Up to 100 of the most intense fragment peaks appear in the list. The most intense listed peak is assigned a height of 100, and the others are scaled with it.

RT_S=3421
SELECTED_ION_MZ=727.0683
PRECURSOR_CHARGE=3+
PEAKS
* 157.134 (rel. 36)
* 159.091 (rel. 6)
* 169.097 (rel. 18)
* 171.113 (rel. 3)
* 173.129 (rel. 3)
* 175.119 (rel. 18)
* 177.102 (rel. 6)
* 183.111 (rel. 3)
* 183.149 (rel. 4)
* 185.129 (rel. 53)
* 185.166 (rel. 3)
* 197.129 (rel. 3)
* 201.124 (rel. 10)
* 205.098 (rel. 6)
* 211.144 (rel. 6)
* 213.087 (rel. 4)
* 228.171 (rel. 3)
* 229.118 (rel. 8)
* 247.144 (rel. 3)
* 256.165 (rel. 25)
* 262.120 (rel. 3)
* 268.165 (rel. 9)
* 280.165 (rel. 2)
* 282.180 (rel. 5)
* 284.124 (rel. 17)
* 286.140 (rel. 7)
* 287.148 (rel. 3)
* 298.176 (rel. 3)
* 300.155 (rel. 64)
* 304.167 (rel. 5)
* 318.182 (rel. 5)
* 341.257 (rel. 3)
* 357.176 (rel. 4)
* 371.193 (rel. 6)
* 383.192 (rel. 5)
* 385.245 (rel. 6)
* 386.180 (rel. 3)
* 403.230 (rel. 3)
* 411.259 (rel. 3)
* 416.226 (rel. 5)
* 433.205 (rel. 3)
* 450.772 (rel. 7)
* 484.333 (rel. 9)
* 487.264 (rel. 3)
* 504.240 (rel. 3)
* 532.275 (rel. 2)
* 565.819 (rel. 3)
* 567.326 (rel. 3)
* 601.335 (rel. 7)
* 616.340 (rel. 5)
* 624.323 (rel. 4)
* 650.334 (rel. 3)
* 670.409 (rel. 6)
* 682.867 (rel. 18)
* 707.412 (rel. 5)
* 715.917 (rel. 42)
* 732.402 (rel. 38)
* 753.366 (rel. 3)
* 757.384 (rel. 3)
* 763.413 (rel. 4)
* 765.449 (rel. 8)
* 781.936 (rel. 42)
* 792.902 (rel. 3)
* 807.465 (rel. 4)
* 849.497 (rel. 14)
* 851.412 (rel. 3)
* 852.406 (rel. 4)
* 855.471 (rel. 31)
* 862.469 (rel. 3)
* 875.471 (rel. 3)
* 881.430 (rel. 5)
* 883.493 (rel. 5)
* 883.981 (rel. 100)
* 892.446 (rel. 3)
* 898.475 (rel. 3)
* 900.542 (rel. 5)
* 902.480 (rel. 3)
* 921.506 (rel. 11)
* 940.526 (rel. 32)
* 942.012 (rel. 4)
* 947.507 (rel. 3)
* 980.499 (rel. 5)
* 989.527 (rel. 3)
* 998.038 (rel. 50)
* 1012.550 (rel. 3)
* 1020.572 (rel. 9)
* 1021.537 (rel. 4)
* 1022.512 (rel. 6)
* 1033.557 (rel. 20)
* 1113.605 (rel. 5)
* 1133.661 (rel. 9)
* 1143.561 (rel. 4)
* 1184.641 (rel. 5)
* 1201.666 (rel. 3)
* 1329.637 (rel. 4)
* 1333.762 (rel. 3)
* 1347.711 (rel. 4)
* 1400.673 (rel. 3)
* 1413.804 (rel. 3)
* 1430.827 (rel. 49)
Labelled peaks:
ion	m/z
y1 +R	175.119
y8	900.542
y8++	450.772
y10++ +TE	565.819
y11 +A	1201.666
y11++	601.335
y12++ +Y	682.867
y13++ +V	732.402
y14++ +V	781.936
y15++ +F	855.471
y16++ +G	883.981
y17++ +L	940.526
y18++ +D	998.038
y19++ +A	1033.557
b2 +LA	185.129
b3 +D	300.155
y9-NH3	1012.550
y10-NH3	1113.605
y11-NH3	1184.641
y12-NH3	1347.711
y16-NH3++	875.471
y18-NH3++	989.527
a2	157.134
internal LG	171.113
internal GF-CO	177.102
internal DL-CO	201.124
internal GF	205.098
internal DL	229.118
internal FV	247.144
internal DLG	286.140
internal GFV	304.167
internal LGF	318.182
internal ADLG	357.176
internal DLGF	433.205
Candidate: LADLGFVVYATEGTAQVLRR
ID confidence: 99%
Other candidates: nothing close
Calculated mass: 2178.1797 Da
Explained intensity: 59%
Bond coverage: 12 of 19
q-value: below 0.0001
Neutral mass: 2178.183 Da
Residues the ladder does not order: T11-E12, G13-R19

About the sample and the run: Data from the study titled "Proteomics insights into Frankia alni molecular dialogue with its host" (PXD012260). Source organism: Frankia alni ACN14a. Digestion was done with trypsin. The measurements were made on Q Exactive.